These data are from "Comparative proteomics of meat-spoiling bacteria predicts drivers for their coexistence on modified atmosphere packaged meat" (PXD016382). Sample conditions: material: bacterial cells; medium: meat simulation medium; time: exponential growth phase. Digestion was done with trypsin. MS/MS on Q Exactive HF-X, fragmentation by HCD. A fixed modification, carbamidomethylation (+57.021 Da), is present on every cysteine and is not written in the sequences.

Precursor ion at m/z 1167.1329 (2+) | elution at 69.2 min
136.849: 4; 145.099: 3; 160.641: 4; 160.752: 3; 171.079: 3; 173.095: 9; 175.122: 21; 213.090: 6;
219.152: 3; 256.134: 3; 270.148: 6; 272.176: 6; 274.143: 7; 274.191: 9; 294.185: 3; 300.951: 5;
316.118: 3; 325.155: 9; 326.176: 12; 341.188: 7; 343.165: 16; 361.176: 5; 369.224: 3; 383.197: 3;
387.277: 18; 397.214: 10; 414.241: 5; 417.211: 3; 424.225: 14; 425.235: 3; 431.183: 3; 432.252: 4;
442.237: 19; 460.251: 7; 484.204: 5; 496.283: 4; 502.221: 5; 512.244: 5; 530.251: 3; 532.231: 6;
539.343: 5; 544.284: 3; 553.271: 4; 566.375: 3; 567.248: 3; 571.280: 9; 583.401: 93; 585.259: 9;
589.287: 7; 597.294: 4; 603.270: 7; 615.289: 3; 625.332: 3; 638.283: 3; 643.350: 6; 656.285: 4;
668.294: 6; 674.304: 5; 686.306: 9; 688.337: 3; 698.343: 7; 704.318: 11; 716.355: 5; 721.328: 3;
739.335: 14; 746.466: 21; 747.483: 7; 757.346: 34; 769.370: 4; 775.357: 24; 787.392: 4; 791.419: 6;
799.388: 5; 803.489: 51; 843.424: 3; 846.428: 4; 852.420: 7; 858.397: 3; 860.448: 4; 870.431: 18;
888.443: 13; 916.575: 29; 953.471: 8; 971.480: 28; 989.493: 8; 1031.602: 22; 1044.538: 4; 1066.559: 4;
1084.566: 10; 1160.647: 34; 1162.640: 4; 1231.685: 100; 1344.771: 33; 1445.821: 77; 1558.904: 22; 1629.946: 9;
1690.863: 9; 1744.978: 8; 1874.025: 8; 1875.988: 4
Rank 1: TATSVEDAITIAEDIGYPVLVR
Estimated probability: 0.99
Mods: none; Calculated monoisotopic mass: 2332.2162 Da; Precursor mass error: +15.0 ppm; Share of listed intensity explained: 72%; Cleavages seen: 19 of 21; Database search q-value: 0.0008; Observed mass: 2332.251 Da; Order not shown by the fragments: T1-A2, P18-V19
Identified fragments: [(145.099, "a2"), (173.095, "b2"), (175.122, "y1"), (256.134, "b3-18"), (274.143, "b3"), (274.191, "y2"), (316.118, "EDA internal"), (343.165, "b4-18"), (361.176, "b4"), (387.277, "y3"), (431.183, "SVED internal"), (432.252, "a5"), (442.237, "b5-18"), (460.251, "b5"), (566.375, "y5-17"), (571.280, "b6-18"), (583.401, "y5"), (589.287, "b6"), (686.306, "b7-18"), (704.318, "b7"), (746.466, "y6"), (757.346, "b8-18"), (775.357, "b8"), (803.489, "y7"), (860.448, "a9"), (870.431, "b9-18"), (888.443, "b9"), (916.575, "y8"), (971.480, "b10-18"), (989.493, "b10"), (1031.602, "y9"), (1084.566, "b11-18"), (1160.647, "y10"), (1231.685, "y11"), (1344.771, "y12"), (1445.821, "y13"), (1558.904, "y14"), (1629.946, "y15"), (1744.978, "y16"), (1874.025, "y17")]